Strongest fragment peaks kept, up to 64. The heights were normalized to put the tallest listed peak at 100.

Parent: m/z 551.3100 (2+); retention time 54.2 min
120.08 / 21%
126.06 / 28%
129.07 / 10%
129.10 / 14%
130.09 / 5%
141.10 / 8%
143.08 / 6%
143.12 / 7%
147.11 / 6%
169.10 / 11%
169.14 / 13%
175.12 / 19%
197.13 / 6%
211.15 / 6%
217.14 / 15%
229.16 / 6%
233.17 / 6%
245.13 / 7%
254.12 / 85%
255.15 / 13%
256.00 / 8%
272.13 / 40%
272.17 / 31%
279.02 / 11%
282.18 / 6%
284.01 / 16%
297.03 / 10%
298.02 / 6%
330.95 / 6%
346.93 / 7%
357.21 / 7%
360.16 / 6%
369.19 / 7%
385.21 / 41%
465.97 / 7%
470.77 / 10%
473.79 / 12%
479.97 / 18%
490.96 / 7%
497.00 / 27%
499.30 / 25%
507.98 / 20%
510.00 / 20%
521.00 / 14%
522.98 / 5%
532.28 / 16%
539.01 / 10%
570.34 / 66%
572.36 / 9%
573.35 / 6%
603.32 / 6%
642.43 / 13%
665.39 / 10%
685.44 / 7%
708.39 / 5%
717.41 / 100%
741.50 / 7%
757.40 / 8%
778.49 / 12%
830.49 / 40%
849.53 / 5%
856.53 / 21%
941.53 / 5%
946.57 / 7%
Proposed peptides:
1. [Acetyl]-TQLFALNPR (99%)
Modified residues: acetylation on the N-terminus; Elemental formula: C50H80N14O14; Observed mass: 1100.605 Da
Interpreted peaks: 175.12 y1, 272.17 y2, 499.30 y4, 570.34 y5, 717.41 y6, 830.49 y7, 272.13 b2, 385.21 b3, 532.28 b4, 603.32 b5, 255.15 y2-NH3, 369.19 y3-NH3, 941.53 y8-NH3, 254.12 b2-H2O, 357.21 a3, 120.08 immonium F

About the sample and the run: Species sampled: Homo sapiens. Proteins were proteolysed with trypsin. Fragmented using HCD.